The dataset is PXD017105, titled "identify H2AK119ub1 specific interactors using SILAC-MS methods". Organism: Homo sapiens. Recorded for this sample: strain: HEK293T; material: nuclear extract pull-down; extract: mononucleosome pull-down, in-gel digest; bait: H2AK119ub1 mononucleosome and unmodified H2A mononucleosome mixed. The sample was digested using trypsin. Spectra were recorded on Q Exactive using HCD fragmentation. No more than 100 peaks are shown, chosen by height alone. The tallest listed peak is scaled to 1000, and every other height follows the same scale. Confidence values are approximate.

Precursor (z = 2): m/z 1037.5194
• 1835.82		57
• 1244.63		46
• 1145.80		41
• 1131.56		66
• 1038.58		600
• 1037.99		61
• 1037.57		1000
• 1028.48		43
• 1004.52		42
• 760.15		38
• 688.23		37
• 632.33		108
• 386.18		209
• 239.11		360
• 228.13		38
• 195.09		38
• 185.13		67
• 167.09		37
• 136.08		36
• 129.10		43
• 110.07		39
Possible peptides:
1. THFTSQQLQELEATFQR[Label:13C(6)15N(4)] (0.90)
Monoisotopic mass: 2073.0155 Da; Intensity explained: 28%; Cleavages seen: 5 of 16; Observed mass: 2073.024 Da; Order not shown by the fragments: T1-H2, T4-L8, Q9-E12, A13-Q16
Peak labels:
- imm H, 110.07
- y1+, 185.13
- b2+, 239.11
- b3+, 386.18
- y5+, 632.33
- y9+, 1131.56